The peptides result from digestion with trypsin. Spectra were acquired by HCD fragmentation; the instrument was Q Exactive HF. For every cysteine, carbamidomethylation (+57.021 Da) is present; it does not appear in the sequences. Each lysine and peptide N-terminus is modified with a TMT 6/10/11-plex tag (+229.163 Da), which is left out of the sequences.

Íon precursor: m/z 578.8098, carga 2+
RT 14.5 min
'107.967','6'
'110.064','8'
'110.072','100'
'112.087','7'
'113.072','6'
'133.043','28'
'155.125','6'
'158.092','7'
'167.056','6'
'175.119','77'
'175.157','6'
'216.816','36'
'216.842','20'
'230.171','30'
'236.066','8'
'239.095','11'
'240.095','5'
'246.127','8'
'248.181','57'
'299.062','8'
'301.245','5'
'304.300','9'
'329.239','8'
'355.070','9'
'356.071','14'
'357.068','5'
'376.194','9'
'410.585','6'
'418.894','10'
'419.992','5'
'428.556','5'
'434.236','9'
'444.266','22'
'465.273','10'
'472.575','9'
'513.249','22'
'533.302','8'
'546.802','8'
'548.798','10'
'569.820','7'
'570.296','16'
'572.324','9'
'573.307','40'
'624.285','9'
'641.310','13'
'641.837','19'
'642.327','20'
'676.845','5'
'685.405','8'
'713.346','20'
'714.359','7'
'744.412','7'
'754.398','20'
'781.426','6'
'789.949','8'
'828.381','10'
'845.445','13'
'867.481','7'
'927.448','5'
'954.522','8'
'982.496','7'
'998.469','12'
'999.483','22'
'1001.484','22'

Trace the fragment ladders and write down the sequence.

The neutral mass calculated from the precursor m/z 578.8098 and charge 2+ is 1155.605 Da.

y ions, from the C-terminus, starting at water plus a proton (19.018):
y1 175.119: +156.101 = R
y? 713.346: +538.227 = a gap, not read here
y? 828.381: +115.035 = D
Remaining mass between the last y ion and MH+: 328.23 = V with the terminal +229.16

The b series is read from the N-terminus and starts from a proton (1.007):
b1 329.239: +328.232 = V with the terminal +229.16
b2 444.266: +115.027 = D
b3 572.324: +128.058 = Q
b4 685.405: +113.081 = L/I
b5 845.445: +160.040 = C(+57.02)
b6 982.496: +137.051 = H
Beyond the last b ion, up to the whole peptide (MH+, less water): 156.11 = R

With a calculated mass of 1155.602 Da, VDQICHR is the matched peptide. These steps cannot tell L from I.

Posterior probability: 98%
Peak labels: imm H 110.072; y1+ 175.119; intact tag 230.171; imm C(cam) 133.043; b2+ 444.266; y5+ 713.346; precursor-NH3++ 570.296; b5+ 845.445; y6+ 828.381; b3+ 572.324; b1+ 329.239; b4+ 685.405; imm R-NH3 112.087; y1-NH3+ 158.092; b6+ 982.496; a1+ 301.245